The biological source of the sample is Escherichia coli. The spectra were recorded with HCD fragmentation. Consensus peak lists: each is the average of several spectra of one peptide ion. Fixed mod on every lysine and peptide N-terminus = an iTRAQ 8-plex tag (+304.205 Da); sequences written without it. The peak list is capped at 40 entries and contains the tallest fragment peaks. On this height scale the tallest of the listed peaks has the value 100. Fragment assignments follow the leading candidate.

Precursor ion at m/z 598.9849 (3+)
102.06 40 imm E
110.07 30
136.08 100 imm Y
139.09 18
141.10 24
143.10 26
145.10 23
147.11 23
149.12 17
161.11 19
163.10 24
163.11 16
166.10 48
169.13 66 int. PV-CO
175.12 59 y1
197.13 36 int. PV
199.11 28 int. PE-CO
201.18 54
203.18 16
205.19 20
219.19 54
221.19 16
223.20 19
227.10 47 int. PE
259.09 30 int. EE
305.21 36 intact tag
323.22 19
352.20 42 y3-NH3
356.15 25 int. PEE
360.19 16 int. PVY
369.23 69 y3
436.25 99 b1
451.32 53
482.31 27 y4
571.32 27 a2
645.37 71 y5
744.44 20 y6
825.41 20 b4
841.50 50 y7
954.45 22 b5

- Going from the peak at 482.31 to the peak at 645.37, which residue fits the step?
  The peaks are 163.06 apart, matching tyrosine (Y) with residue mass 163.06.

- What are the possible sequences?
  MYPEEPVYLPPR, high

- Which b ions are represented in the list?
  b1, b4 and b5.

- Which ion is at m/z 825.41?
  That peak, m/z 825.41, is b4: the first 4 residues (MYPE), charge 1+.

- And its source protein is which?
  NADH-quinone oxidoreductase subunit I (nuoI, P0AFD6), residues 32 to 43.